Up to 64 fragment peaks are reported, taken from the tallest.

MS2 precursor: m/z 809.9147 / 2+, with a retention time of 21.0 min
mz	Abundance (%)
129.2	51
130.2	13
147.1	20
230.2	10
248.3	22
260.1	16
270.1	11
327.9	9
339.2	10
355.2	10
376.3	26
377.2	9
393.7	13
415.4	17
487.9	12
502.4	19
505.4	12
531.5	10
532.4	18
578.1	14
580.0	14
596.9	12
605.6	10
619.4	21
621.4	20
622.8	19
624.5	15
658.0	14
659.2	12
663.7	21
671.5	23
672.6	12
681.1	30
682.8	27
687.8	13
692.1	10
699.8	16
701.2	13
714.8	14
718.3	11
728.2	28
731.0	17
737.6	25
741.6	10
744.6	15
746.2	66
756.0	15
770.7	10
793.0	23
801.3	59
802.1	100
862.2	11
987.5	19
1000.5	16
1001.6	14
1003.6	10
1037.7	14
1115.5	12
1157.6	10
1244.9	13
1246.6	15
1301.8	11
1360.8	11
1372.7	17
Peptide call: MKLNEIRDNEGATK (prob. 99%)
Modified residues: none
Calculated monoisotopic mass: 1617.8145 Da
Mass error: +0.2 ppm
Share of listed intensity explained: 29%
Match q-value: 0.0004
Protein: Large ribosomal subunit protein uL15 (rplO, A9W4S1)
Position in protein: 1-14
Protein's organism: Methylorubrum extorquens
Precursor neutral mass: 1617.815 Da
Peak assignments:
147.1	y1
248.3	y2
376.3	y4
505.4	y5
619.4	y6
1003.6	y9
502.4	y9²⁺
1246.6	y11
744.6	y13²⁺
260.1	b2
1000.5	b8
129.2	y1-H2O
230.2	y2-H2O
1115.5	y10-NH3
355.2	b3-H2O
801.3	p-H2O²⁺
377.2	y4 M+1

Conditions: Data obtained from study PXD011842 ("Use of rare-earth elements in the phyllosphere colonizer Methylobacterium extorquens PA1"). The sample was prepared from Methylorubrum extorquens PA1. Conditions of this sample: strain: PA1; material: bacterial cells; setting: in planta (Arabidopsis thaliana phyllosphere). The proteins underwent trypsin digestion. For these measurements the instrument was Orbitrap Fusion and fragmentation was done by HCD. Fragment tolerance: 0.5 m/z.